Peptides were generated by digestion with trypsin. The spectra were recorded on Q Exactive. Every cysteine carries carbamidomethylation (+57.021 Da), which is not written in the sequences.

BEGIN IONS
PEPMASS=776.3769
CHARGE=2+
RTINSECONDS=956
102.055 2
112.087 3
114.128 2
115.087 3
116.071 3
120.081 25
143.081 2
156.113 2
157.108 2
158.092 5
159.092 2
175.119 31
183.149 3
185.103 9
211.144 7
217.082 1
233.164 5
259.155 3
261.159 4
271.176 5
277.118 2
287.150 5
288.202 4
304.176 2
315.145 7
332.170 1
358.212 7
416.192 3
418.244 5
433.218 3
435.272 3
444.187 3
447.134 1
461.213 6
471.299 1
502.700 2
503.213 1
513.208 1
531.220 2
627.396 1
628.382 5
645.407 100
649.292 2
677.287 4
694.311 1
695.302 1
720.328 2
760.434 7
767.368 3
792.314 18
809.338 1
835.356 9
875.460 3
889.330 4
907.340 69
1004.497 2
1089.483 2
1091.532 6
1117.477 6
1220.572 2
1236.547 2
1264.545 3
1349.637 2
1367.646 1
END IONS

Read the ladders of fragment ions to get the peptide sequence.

A precursor at m/z 776.3769 with charge 2+ means a neutral mass of 1550.739 Da.

Here is the y series, read from the C-terminus and starting from water plus a proton (19.018):
y1 175.119: +156.101 = R
y2 288.202: +113.083 = L/I
y3 435.272: +147.070 = F
y5 645.407: +210.135 = a gap that fits L/I + P (order open)
y6 760.434: +115.027 = D
y7 875.460: +115.026 = D
y8 1004.497: +129.037 = E
y9 1091.532: +87.035 = S
y10 1220.572: +129.040 = E
y11 1367.646: +147.074 = F
Taking the last y ion from MH+ leaves 184.10 = a gap that fits P + S (order open)

Reading from the N-terminal end, the b series starts at a proton (1.007):
b(n) 185.103: +184.096 = a gap that fits P + S (order open)
b(n) 332.170: +147.067 = F
b(n) 461.213: +129.043 = E
b(n) 677.287: +216.074 = a gap that fits D + T, or E + S (order open)
b(n) 792.314: +115.027 = D
b(n) 907.340: +115.026 = D
b(n) 1117.477: +210.137 = a gap that fits L/I + P (order open)
b(n) 1264.545: +147.068 = F
Remainder from the last b ion to MH+ minus water: 269.19 = a gap that fits L/I + R (order open)

So far the sequence reads [184.096 Da]FESEDD[210.137 Da]FLR, with masses in place of the unread parts. L is written for L/I.

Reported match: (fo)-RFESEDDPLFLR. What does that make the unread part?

Gap 184.096 -> (fo)-R (184.096)
Gap 210.137 -> PL (210.137)
Total: 1550.737 Da calculated, 1550.739 Da from the precursor.

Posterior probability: 90%
Matched peaks: 102.055 (immonium E); 112.087 (immonium R-NH3); 120.081 (immonium F); 157.108 (a1); 158.092 (y1-NH3); 175.119 (y1); 183.149 (int(PL-CO)); 185.103 (b1); 211.144 (int(PL)); 217.082 (int(ES)); 233.164 (int(LF-CO)); 261.159 (int(LF)); 271.176 (y2-NH3); 277.118 (int(FE)); 288.202 (y2); 304.176 (a2); 315.145 (b2-NH3); 332.170 (b2); 358.212 (int(PLF)); 418.244 (y3-NH3); 433.218 (a3); 435.272 (y3); 444.187 (b3-NH3); 447.134 (int(SEDD)); 461.213 (b3); 471.299 (int(PLFL)); 502.700 (b8(2+)); 531.220 (b4-NH3); 628.382 (y5-NH3); 645.407 (y5); 649.292 (a5); 677.287 (b5); 760.434 (y6); 767.368 (prec-H2O(2+)); 792.314 (b6); 875.460 (y7); 889.330 (b7-H2O); 907.340 (b7); 1004.497 (y8); 1089.483 (a9); 1091.532 (y9); 1117.477 (b9); 1220.572 (y10); 1236.547 (a10); 1264.545 (b10); 1349.637 (y11-H2O); 1367.646 (y11)